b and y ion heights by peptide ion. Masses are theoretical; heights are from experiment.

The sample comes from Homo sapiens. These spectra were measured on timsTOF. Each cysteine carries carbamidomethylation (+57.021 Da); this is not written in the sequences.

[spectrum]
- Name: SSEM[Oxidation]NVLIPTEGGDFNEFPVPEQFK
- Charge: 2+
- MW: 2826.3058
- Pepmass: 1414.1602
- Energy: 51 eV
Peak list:
(890.43,100) (b8); (648.34,76) (y5); (777.34,74) (b7); (664.26,68) (b6); (422.24,67) (y3)
(1217.57,56) (b11); (1274.59,39) (b12); (1120.57,37) (y9); (565.19,34) (b5); (451.15,34) (b4)
(844.46,29) (y7); (1610.75,27) (y14); (991.52,26) (y8); (1234.61,25) (y10); (1088.53,23) (b10)

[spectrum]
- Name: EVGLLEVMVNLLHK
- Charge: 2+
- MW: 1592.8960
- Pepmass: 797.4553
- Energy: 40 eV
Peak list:
(723.45,100) (y6); (641.35,78) (b6); (399.22,74) (b4); (624.38,64) (y5); (1197.65,56) (b11)
(953.56,52) (y8); (512.31,50) (b5); (740.42,36) (b7); (854.49,36) (y7); (286.14,33) (b3)
(397.26,30) (y3); (284.17,29) (y2); (871.46,27) (b8); (1082.60,21) (y9); (1447.80,19) (b13)
(1084.57,15) (b10); (1365.79,13) (y12); (510.34,13) (y4); (1195.69,13) (y10)

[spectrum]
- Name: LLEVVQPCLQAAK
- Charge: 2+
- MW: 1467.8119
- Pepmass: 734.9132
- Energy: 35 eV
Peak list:
(787.41,100) (y7); (289.19,61) (y3); (554.35,59) (b5); (417.25,52) (y4); (356.22,49) (b3)
(682.41,47) (b6); (227.18,41) (b2); (455.29,39) (b4); (915.47,39) (y8); (530.33,32) (y5)
(779.47,27) (b7); (939.50,27) (b8); (690.36,22) (y6); (1242.65,22) (y11); (1113.61,20) (y10)
(1014.54,18) (y9)

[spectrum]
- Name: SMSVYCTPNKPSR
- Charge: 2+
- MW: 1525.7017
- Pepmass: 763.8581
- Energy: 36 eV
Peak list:
(698.39,100) (y6); (799.44,88) (y7); (306.11,52) (b3); (959.47,50) (y8); (1122.54,50) (y9)
(359.20,43) (y3); (405.18,36) (b4); (829.32,33) (b7); (728.27,27) (b6); (568.24,26) (b5)
(601.34,18) (y5); (219.08,18) (b2); (487.30,18) (y4); (1308.64,17) (y11); (1221.60,13) (y10)
(1168.51,11) (b10)

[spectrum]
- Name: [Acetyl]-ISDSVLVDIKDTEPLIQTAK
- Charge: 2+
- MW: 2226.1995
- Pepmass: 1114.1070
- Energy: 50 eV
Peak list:
(319.20,100) (y3); (447.26,88) (y4); (657.35,74) (b6); (1471.80,71) (y13); (1227.65,52) (b11)
(1683.95,48) (y15); (984.52,47) (b9); (1115.59,47) (y10); (756.41,46) (b7); (871.44,42) (b8)
(770.48,40) (y7); (544.26,37) (b5); (560.34,36) (y5); (1000.57,30) (y9)

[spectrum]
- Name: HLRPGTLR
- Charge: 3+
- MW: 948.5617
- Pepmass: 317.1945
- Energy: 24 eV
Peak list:
(407.25,100) (b3); (543.32,94) (y5); (251.15,84) (b2); (252.66,84) (b4^2); (406.76,70) (y7^2)
(446.27,67) (y4); (389.25,44) (y3)

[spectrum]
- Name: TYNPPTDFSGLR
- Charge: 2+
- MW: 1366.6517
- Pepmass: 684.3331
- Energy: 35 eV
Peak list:
(265.12,100) (b2); (694.35,73) (y6); (892.45,63) (y8); (579.32,61) (y5); (795.40,58) (y7)
(989.51,56) (y9); (432.26,55) (y4); (379.16,42) (b3); (1103.55,20) (y10)

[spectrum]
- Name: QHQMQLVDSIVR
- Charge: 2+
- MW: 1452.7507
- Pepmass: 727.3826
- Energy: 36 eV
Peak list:
(474.30,100) (y4); (589.33,66) (y5); (688.40,60) (y6); (387.27,48) (y3); (766.37,41) (b6)
(394.18,38) (b3); (274.19,37) (y2); (980.46,35) (b8); (1188.64,33) (y10); (653.28,31) (b5)
(929.54,30) (y8); (865.43,27) (b7); (266.12,26) (b2); (801.48,24) (y7); (1060.58,22) (y9)
(525.22,18) (b4)

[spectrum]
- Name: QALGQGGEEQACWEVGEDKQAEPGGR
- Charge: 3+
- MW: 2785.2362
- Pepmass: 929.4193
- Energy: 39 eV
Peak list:
(572.27,100) (y11^2); (686.33,97) (y13^2); (958.93,80) (y17^2); (1201.02,80) (b22^2); (555.29,77) (b6)
(1209.02,73) (y22^2); (859.38,71) (y15^2); (779.37,69) (y14^2); (313.19,66) (b3); (1237.54,66) (y23^2)
(621.81,58) (y12^2); (1145.00,56) (y21^2); (1116.48,51) (y20^2); (386.21,49) (y4); (586.29,44) (y6)
(1087.97,31) (y19^2)

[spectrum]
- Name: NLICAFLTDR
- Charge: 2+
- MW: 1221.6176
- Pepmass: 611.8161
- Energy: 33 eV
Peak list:
(722.38,100) (y6); (651.35,60) (y5); (504.28,58) (y4); (882.41,56) (y7); (995.50,46) (y8)
(228.13,37) (b2); (341.22,30) (b3); (391.19,25) (y3); (501.25,21) (b4); (572.29,17) (b5)

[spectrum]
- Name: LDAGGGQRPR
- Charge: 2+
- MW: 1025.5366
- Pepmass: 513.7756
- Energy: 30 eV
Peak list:
(556.33,100) (y4); (229.12,60) (b2); (727.40,46) (y7); (755.38,40) (b8); (798.43,36) (y8)
(300.16,25) (b3); (670.37,23) (y6); (913.46,22) (y9); (272.17,21) (y2)

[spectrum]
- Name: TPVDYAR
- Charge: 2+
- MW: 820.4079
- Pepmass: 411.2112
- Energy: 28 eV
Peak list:
(623.31,100) (y5); (524.25,90) (y4); (720.37,24) (y6); (409.22,21) (y3); (246.16,12) (y2)
(298.18,10) (b3); (413.20,4) (b4)

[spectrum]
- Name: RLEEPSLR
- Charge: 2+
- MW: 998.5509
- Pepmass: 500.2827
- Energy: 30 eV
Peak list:
(730.37,100) (y6); (712.36,97) (b6); (825.45,89) (b7); (472.29,87) (y4); (528.28,74) (b4)
(399.24,62) (b3); (843.46,44) (y7); (601.33,41) (y5); (625.33,16) (b5)